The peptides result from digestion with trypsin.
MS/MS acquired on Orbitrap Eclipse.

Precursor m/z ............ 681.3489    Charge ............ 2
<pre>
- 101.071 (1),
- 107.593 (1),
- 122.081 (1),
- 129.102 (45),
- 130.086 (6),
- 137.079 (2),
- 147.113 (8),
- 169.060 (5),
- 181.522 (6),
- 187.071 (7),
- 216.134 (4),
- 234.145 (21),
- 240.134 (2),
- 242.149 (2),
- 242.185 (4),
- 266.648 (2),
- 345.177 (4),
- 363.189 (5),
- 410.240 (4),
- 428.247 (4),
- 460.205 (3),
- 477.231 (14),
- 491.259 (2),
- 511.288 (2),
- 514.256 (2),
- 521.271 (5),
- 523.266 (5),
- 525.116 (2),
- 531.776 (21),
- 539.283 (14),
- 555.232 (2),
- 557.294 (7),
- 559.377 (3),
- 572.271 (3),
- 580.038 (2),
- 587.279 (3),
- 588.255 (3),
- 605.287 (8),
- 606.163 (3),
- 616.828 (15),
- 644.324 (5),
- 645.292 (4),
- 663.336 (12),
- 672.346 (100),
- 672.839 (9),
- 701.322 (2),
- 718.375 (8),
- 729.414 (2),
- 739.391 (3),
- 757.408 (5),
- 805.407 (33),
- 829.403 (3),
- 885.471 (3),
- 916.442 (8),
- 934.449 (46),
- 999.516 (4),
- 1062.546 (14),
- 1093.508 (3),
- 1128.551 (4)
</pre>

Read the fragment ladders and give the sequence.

From precursor m/z 681.3489 and charge 2+, the neutral mass comes to 1360.683 Da.

Here is the y series, read from the C-terminus and starting from water plus a proton (19.018):
y1 147.113: +128.095 = K
y2 234.145: +87.032 = S
y3 363.189: +129.044 = E
y4 477.231: +114.042 = N
y5 605.287: +128.056 = Q
y6 718.375: +113.088 = L/I
y7 805.407: +87.032 = S
y8 934.449: +129.042 = E
y9 1062.546: +128.097 = K
Difference between MH+ and the last y ion: 299.14 = maybe L/I + W; order not shown

b ions: N-terminus first, starting mass one proton (1.007):
b 187.071: +186.064 = maybe W, or A + D, or E + G; order not shown
b 428.247: +241.176 = maybe K + L/I; order not shown
b 557.294: +129.047 = E
b 644.324: +87.030 = S
b 757.408: +113.084 = L/I
b 885.471: +128.063 = Q
b 999.516: +114.045 = N
b 1128.551: +129.035 = E
How far from the last b ion to MH+ minus water? 215.13 = maybe K + S; order not shown

Joining the ladders at b 187.071 and y 1062.546: 113.08 = L/I

Reading, N- to C-terminus: [186.064 Da]LKESLQNESK (unresolved stretches are given as masses). L = Leu or Ile.

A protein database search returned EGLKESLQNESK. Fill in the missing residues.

186.064: EG, 186.064 by calculation
The whole peptide comes to 1360.683 Da, against 1360.683 measured.

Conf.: almost certain
Ion assignments: {"101.07": "imm. Q", "129.10": "y1-H2O", "130.09": "y1-NH3", "147.11": "y1", "169.06": "b2-H2O", "187.07": "b2", "216.13": "y2-H2O", "234.15": "y2", "242.15": "internal LQ", "242.19": "internal LK", "345.18": "y3-H2O", "363.19": "y3", "410.24": "b4-H2O", "428.25": "b4", "460.21": "y4-NH3", "477.23": "y4", "491.26": "b9-H2O++", "523.27": "y9-NH3++", "531.78": "y9++", "539.28": "b5-H2O", "557.29": "b5", "587.28": "y5-H2O", "588.26": "y5-NH3", "605.29": "y5", "616.83": "y11++", "644.32": "b6", "672.35": "precursor-H2O++", "672.84": "precursor-NH3++", "718.38": "y6", "729.41": "a7", "739.39": "b7-H2O", "757.41": "b7", "805.41": "y7", "885.47": "b8", "916.44": "y8-H2O", "934.45": "y8", "999.52": "b9", "1062.55": "y9", "1128.55": "b10"}